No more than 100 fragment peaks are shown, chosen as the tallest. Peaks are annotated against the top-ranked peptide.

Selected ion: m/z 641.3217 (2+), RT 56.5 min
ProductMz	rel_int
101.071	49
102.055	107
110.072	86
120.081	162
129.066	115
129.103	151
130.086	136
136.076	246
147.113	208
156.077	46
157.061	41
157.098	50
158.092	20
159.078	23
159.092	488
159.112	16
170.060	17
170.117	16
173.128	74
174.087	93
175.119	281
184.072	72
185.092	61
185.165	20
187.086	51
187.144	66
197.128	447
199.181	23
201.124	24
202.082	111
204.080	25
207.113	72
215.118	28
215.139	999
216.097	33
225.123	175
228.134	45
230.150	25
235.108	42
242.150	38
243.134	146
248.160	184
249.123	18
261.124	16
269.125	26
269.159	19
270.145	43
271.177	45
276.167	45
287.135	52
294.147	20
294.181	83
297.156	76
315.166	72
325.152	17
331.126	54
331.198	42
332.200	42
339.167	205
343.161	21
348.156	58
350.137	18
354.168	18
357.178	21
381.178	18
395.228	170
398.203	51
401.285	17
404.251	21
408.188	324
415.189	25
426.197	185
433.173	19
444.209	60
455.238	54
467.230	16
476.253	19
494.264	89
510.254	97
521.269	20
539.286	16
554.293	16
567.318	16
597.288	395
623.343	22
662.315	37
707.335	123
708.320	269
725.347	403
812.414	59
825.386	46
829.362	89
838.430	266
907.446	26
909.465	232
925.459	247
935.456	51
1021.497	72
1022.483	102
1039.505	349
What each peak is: [(147.113, "y1"), (248.160, "y2"), (395.228, "y3"), (510.254, "y4"), (597.288, "y5"), (725.347, "y6"), (838.430, "y7"), (925.459, "y8"), (1039.505, "y9"), (243.134, "b2"), (357.178, "b3"), (444.209, "b4"), (129.103, "y1-H2O"), (130.086, "y1-NH3"), (230.150, "y2-H2O"), (707.335, "y6-H2O"), (708.320, "y6-NH3"), (354.168, "y6-H2O^2+"), (907.446, "y8-H2O"), (1021.497, "y9-H2O"), (1022.483, "y9-NH3"), (225.123, "b2-H2O"), (339.167, "b3-H2O"), (426.197, "b4-H2O"), (539.286, "b5-H2O"), (102.055, "a1"), (215.139, "a2"), (173.128, "int SL-CO"), (174.087, "int NS-CO"), (184.072, "int NS-H2O"), (201.124, "int SL"), (202.082, "int NS"), (216.097, "int QS"), (228.134, "int IN"), (242.150, "int LQ"), (249.123, "int FT"), (297.156, "int INS-H2O"), (315.166, "int INS"), (331.126, "int QSD"), (350.137, "int SDF"), (101.071, "imm. Q"), (120.081, "imm. F")]
What it could be:
* EINSLQSDFTK, 99%
Molecular formula: C55H88N14O21
Monoisotopic mass: 1280.6248 Da
Precursor mass error: +3.1 ppm
Explained intensity: 60%
Cleavages seen: 9 of 10
From protein: Laminin subunit alpha-3 (LAMA3, Q16787)
Position in protein: 2072-2082
Taxon: Homo sapiens
Observed mass: 1280.629 Da
Order not shown by the fragments: E1-I2

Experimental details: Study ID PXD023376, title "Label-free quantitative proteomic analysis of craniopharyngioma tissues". Organism(s): Homo sapiens. Conditions of this sample: material: tumor tissue; clinical group: papillary craniopharyngioma. The peptides come from proteins digested with trypsin. Fragment spectra were generated by HCD and measured on Q Exactive Plus.